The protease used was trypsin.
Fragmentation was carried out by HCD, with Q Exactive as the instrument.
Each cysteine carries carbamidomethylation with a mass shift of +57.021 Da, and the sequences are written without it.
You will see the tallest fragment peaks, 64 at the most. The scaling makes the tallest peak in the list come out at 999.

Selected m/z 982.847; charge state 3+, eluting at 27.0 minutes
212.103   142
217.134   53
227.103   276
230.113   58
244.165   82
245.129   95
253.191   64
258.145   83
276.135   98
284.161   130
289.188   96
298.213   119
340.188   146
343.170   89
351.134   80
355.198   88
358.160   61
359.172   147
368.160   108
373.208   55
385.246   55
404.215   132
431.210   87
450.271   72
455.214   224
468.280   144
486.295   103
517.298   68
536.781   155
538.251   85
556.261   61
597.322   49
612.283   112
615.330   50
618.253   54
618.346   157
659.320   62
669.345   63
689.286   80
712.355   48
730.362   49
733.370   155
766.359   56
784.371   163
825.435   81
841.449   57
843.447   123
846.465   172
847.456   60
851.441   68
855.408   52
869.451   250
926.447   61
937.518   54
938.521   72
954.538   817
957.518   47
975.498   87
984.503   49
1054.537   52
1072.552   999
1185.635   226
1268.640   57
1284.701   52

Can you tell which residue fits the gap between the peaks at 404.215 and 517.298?
A gap of 113.083 fits leucine or isoleucine (L/I), residue mass 113.084.

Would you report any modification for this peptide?
The answer is no.

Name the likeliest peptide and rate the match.
LAISTLEDLADGSFQTVIPEIDTLDAAK (firm)

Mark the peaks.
[(289.188, "y3"), (404.215, "y4"), (517.298, "y5"), (618.346, "y6"), (733.370, "y7"), (846.465, "y8"), (975.498, "y9"), (1072.552, "y10"), (536.781, "y10(2+)"), (1185.635, "y11"), (1284.701, "y12"), (298.213, "b3"), (385.246, "b4"), (486.295, "b5"), (843.447, "b8"), (1054.537, "y10-H2O"), (468.280, "b5-H2O"), (825.435, "b8-H2O"), (938.521, "b9-H2O"), (1268.640, "b13-H2O"), (340.188, "internal IPE"), (358.160, "internal LED"), (373.208, "internal AIST"), (455.214, "internal PEID"), (556.261, "internal PEIDT"), (669.345, "internal PEIDTL")]

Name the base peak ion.
At m/z 1072.552 the ion is y10, which denotes the last 10 residues (PEIDTLDAAK), charge 1+.